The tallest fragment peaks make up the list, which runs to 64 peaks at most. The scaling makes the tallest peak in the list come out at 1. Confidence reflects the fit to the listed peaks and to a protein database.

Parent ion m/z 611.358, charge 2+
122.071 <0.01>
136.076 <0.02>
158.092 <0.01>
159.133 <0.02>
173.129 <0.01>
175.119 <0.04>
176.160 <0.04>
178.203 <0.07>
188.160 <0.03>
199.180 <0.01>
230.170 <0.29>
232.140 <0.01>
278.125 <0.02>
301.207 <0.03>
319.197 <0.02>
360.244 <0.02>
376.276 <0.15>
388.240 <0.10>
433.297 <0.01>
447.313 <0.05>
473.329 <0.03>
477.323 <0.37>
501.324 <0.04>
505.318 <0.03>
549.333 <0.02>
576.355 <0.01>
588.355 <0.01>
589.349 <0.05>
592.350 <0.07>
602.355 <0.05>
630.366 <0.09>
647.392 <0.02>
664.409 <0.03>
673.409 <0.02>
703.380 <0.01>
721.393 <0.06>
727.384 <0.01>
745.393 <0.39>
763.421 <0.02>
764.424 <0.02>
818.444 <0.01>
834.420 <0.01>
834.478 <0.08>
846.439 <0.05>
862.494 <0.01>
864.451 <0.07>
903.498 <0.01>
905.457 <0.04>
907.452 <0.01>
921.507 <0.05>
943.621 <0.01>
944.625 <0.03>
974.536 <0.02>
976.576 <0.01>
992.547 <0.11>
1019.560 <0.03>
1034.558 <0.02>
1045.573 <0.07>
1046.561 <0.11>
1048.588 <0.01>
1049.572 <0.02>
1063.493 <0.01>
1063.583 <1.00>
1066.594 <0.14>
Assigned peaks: 376.276 is y1; 477.323 is y2; 721.393 is y4; 834.478 is y5; 921.507 is y6; 301.207 is b1; 388.240 is b2; 501.324 is b3; 745.393 is b5; 846.439 is b6; 588.355 is y3-H2O; 703.380 is y4-H2O; 903.498 is y6-H2O; 727.384 is b5-H2O; 360.244 is a2; 473.329 is a3; 818.444 is a6; 602.355 is p-H2O^2+; 230.170 is cleaved tag
Rank 1: [TMT6plex]-ASLDETK[TMT6plex]
Certainty: possible, 50%
Other contenders: [TMT6plex]-ASDLETK[TMT6plex] (unlikely, 10%)
The peaks leave doubt about the order of one residue pair.
Observed mass: 1220.701 Da

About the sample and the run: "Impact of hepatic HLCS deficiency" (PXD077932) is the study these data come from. Sample: Mus musculus. Sample details: run type: fraction series; material: liver; genotype: Hlcs floxed; time: 24 h fasted; tmt mix: eGFP-injected control and iCre-injected Hlcs liver knockout; fraction: 16. Protease: trypsin. Tandem mass spectra were obtained on Orbitrap Fusion Lumos by means of HCD fragmentation.